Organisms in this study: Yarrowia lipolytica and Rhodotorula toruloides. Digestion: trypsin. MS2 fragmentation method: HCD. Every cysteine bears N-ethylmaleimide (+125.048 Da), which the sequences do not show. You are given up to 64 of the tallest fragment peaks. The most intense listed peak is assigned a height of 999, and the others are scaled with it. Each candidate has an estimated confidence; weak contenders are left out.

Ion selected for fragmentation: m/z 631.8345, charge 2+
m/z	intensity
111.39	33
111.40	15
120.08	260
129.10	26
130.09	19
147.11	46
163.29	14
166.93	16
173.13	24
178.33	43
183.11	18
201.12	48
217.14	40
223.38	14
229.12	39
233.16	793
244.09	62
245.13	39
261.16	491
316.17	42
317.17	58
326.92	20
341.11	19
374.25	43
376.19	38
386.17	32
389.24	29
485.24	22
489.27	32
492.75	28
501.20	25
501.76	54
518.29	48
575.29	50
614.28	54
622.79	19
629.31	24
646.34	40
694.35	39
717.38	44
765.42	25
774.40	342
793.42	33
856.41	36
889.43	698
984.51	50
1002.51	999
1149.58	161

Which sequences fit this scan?
LFLDGAQELEK [99%]

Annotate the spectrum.
147.11 is y1, 389.24 is y3, 518.29 is y4, 646.34 is y5, 717.38 is y6, 774.40 is y7, 889.43 is y8, 1002.51 is y9, 501.76 is y9(2+), 1149.58 is y10, 575.29 is y10(2+), 261.16 is b2, 374.25 is b3, 489.27 is b4, 129.10 is y1-H2O, 130.09 is y1-NH3, 629.31 is y5-NH3, 984.51 is y9-H2O, 492.75 is y9-H2O(2+), 233.16 is a2, 201.12 is internal LD-CO, 229.12 is internal LD, 244.09 is internal DGA, 376.19 is internal FLD, 386.17 is internal GAQE, 120.08 is immonium F